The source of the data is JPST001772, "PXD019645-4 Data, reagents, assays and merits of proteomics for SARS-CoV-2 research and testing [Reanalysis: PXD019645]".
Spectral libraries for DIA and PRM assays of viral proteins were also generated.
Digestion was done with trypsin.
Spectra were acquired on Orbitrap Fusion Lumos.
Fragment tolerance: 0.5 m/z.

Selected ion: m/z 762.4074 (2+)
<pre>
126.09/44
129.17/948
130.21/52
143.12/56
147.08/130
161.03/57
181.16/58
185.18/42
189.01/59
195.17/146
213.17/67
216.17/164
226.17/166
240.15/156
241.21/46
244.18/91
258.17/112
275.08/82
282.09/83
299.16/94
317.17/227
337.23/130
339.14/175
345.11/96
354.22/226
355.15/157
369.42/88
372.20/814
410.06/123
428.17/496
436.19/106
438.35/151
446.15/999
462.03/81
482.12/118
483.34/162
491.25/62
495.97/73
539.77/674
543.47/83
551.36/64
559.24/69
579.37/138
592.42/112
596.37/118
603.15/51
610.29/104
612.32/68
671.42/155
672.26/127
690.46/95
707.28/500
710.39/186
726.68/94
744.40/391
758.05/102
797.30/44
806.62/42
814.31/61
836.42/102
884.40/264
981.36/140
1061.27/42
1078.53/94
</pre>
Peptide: TSKEPPSSPLQPQK
Confidence in the match: very high
Mods: none | Calculated monoisotopic mass: 1522.7991 Da | Precursor error: +0.7 ppm | Bond coverage: 9 of 13 | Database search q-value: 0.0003 | Neutral mass: 1522.800 Da
Fragment ions: 147.08 = y1, 275.08 = y2, 372.20 = y3, 710.39 = y6, 884.40 = y8, 981.36 = y9, 491.25 = y9++, 1078.53 = y10, 539.77 = y10++, 189.01 = b2, 317.17 = b3, 446.15 = b4, 814.31 = b8, 129.17 = y1-H2O, 258.17 = y2-NH3, 354.22 = y3-H2O, 299.16 = b3-H2O, 428.17 = b4-H2O, 797.30 = b8-NH3, 161.03 = a2, 612.32 = a6